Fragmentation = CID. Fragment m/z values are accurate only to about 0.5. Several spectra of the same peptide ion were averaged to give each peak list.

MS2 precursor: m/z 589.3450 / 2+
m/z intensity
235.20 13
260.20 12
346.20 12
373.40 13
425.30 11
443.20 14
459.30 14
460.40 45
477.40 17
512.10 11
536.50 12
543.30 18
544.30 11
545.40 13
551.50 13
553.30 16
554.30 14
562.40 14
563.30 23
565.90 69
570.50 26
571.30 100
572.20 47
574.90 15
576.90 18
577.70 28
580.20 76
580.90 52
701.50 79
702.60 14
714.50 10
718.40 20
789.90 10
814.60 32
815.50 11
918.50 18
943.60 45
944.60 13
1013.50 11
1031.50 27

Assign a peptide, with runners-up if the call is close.
FSELIQSLLK - secure, 99%

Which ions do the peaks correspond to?
235.20 b2 | 260.20 y2 | 346.20 b3-H2O | 373.40 y3 | 459.30 b4-H2O | 460.40 y4 | 477.40 b4 | 562.40 a5 | 580.20 parent-H2O^2 | 701.50 y6 | 702.60 y6 13C | 718.40 b6 | 814.60 y7 | 815.50 y7 13C | 918.50 b8 | 943.60 y8 | 944.60 y8 13C | 1013.50 b9-H2O | 1031.50 b9

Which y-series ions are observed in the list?
y2, y3, y4, y6, y7 and y8.

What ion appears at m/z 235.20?
m/z 235.20 is labelled b2, which refers to the first 2 residues (FS), charge 1+.

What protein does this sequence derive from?
Myosin type-2 heavy chain 2 (myo3, O14157), residues 1483 to 1492.

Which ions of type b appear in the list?
b2, b4, b6, b8 and b9.